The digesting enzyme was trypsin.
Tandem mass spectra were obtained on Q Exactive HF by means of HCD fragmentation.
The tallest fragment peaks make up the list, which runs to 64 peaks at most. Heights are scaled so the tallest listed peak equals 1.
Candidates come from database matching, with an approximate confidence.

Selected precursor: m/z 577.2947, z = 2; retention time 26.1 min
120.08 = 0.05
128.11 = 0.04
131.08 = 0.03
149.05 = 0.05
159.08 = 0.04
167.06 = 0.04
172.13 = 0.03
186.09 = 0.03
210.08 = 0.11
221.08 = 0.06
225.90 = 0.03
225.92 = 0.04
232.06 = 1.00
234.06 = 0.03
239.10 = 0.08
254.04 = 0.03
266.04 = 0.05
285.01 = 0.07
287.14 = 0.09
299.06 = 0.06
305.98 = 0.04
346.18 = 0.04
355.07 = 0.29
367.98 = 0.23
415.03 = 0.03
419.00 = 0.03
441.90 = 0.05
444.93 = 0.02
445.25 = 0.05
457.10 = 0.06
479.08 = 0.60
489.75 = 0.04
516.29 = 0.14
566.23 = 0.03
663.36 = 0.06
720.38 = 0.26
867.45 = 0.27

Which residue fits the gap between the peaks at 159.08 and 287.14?
A difference of 128.06 is observed; it matches glutamine (Q), residue mass 128.06.

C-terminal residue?
Arginine [R].

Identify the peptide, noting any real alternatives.
TGQFGFAVNGR
Confidence: near certain
Next best: none close

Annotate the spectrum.
imm. F (120.08), a2 (131.08), b2 (159.08), b3 (287.14), y3 (346.18), y4 (445.25), y5 (516.29), y6 (663.36), y7 (720.38), y8 (867.45)